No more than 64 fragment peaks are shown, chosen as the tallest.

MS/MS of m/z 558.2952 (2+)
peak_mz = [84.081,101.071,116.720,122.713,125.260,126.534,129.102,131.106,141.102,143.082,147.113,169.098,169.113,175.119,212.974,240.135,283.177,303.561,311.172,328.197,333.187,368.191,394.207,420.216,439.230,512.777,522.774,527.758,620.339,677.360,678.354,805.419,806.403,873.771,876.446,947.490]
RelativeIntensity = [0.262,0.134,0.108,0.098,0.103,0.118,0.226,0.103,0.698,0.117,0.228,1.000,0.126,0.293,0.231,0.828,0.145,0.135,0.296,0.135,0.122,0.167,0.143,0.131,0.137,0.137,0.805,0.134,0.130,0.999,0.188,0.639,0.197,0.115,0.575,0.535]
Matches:
#1 APAAQGSLSGTR [99%]
Elemental formula: C45H78N16O17
Calculated monoisotopic mass: 1114.5731 Da
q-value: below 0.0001
Organism: Bos taurus
What each peak is: [(101.07, "immonium Q"), (141.10, "a2+"), (143.08, "int. AA"), (169.10, "b2+"), (175.12, "y1+"), (240.14, "b3+"), (283.18, "a4+"), (311.17, "b4+"), (333.19, "y3+"), (368.19, "int. PAAQ"), (394.21, "y8-H2O++"), (420.22, "y4+"), (439.23, "b5+"), (522.77, "y11++"), (620.34, "y6+"), (677.36, "y7+"), (678.35, "b8-H2O+"), (805.42, "y8+"), (876.45, "y9+"), (947.49, "y10+")]

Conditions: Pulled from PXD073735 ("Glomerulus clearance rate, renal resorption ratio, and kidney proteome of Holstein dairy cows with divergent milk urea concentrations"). The material is from Bos taurus. Proteins were cut into peptides with trypsin. Data were collected on Q Exactive HF.